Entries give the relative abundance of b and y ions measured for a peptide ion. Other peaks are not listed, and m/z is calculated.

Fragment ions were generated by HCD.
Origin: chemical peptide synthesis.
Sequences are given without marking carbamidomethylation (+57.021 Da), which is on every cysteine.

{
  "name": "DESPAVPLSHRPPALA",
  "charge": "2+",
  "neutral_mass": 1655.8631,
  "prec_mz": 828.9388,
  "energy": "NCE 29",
  "ms2": [[1058.611, 100, "y10"], [500.199, 25, "b5"], [529.809, 25, "y10 2+"], [663.388, 22, "y13 2+"], [599.267, 16, "b6"], [468.282, 10, "y5"], [332.109, 9, "b3"], [706.904, 9, "y14 2+"], [848.474, 8, "y8"], [245.077, 6, "b2"], [579.343, 6, "y11 2+"], [761.442, 6, "y7"], [429.162, 5, "b4"], [624.383, 5, "y6"], [784.415, 4, "b15 2+"], [1157.679, 4, "y11"], [771.425, 3, "y15 2+"], [961.558, 3, "y9"], [1189.596, 3, "b11"], [1325.769, 3, "y13"], [727.873, 2, "b14 2+"], [1228.716, 2, "y12"], [424.741, 1, "y8 2+"]]
}

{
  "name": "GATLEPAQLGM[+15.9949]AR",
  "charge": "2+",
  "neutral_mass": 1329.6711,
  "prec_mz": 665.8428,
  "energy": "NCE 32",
  "ms2": [[859.445, 100, "y8"], [230.114, 28, "b3"], [430.226, 22, "y8 2+"], [988.488, 17, "y9"], [450.213, 12, "y4"], [563.297, 9, "y5"], [343.198, 8, "b4"], [691.356, 6, "y6"], [472.240, 5, "b5"], [762.393, 5, "y7"], [1101.572, 3, "y10"], [175.119, 2, "y1"], [246.156, 2, "y2"], [129.066, 1, "b2"]]
}

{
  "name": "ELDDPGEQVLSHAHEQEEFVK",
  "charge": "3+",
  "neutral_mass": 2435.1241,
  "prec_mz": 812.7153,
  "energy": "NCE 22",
  "ms2": [[982.479, 100, "y17 2+"], [1097.506, 53, "y19 2+"], [1039.993, 17, "y18 2+"], [473.188, 13, "b4"], [243.134, 12, "b2"], [933.953, 11, "y16 2+"], [840.921, 10, "y14 2+"], [727.357, 8, "y12 2+"], [670.815, 6, "y11 2+"], [776.891, 6, "y13 2+"], [197.128, 2, "y3 2+"], [147.113, 1, "y1"], [358.161, 1, "b3"], [756.305, 1, "b7"]]
}

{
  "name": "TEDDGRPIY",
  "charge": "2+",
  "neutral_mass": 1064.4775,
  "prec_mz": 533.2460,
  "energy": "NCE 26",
  "ms2": [[835.394, 100, "y7"], [231.098, 63, "b2"], [605.341, 16, "y5"], [720.367, 16, "y6"], [182.081, 13, "y1"], [346.124, 9, "b3"], [442.709, 9, "b8 2+"], [884.411, 8, "b8"], [674.274, 7, "b6"], [392.218, 6, "y3"], [964.437, 6, "y8"], [386.167, 3, "b7 2+"], [461.151, 3, "b4"], [482.722, 3, "y8 2+"], [548.319, 1, "y4"]]
}

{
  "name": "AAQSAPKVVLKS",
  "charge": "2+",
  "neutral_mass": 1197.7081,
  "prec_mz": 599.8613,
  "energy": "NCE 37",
  "ms2": [[234.145, 100, "y2"], [770.513, 76, "y7"], [143.081, 72, "b2"], [753.425, 50, "b8"], [483.293, 49, "b10 2+"], [271.140, 47, "b3"], [852.494, 44, "b9"], [928.583, 42, "y9"], [358.172, 29, "b4"], [841.551, 28, "y8"], [429.209, 22, "b5"], [347.229, 19, "y3"], [446.297, 19, "y4"], [965.578, 17, "b10"], [545.366, 14, "y5"], [564.343, 14, "y11 2+"], [654.357, 10, "b7"], [528.824, 8, "y10 2+"], [385.760, 7, "y7 2+"], [673.461, 7, "y6"], [106.050, 6, "y1"], [1056.641, 6, "y10"], [421.279, 3, "y8 2+"], [464.795, 2, "y9 2+"]]
}

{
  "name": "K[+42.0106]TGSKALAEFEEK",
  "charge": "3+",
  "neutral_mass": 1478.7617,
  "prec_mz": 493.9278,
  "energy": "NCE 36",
  "ms2": [[752.346, 100, "y6"], [552.266, 72, "y4"], [936.467, 72, "y8"], [147.113, 64, "y1"], [276.155, 64, "y2"], [865.430, 61, "y7"], [615.346, 46, "b6"], [272.160, 44, "b2"], [681.309, 39, "y5"], [655.335, 35, "y12 2+"], [405.198, 25, "y3"], [416.214, 8, "b4"], [532.785, 8, "y9 2+"], [604.812, 8, "y11 2+"], [928.510, 7, "b9"], [799.467, 6, "b8"]]
}